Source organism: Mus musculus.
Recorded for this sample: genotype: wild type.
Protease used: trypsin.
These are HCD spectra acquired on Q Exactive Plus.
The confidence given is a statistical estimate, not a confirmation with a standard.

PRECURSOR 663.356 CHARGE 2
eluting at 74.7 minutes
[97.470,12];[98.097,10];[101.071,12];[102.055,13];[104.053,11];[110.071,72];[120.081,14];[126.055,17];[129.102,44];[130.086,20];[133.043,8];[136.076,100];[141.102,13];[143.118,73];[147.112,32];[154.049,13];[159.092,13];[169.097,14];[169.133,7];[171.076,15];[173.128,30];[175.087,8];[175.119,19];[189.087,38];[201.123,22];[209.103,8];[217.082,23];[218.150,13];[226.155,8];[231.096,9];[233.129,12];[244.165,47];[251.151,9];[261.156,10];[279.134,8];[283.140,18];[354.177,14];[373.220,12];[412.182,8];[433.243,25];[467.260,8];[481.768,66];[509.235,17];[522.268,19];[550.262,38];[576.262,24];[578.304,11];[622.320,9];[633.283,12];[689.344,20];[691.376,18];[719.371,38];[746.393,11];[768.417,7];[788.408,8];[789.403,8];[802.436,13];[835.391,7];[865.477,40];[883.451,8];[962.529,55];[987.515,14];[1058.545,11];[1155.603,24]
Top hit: (cam)-LPANALLGEENK (prob. 0.90)
Modified residues: carbamidomethylation on the N-terminus | Share of listed intensity explained: 23% | Cleavages seen: 8 of 11 | Taxon: Mus musculus | Order taken from the database: N4-A5, G8-E10
Annotation:
  102.055 immonium E
  129.102 y1-H2O
  130.086 y1-NH3
  143.118 a1
  147.112 y1
  261.156 y2
  576.262 y5
  578.304 y11^2
  689.344 y6
  802.436 y7
  987.515 y9
  1058.545 y10
  1155.603 y11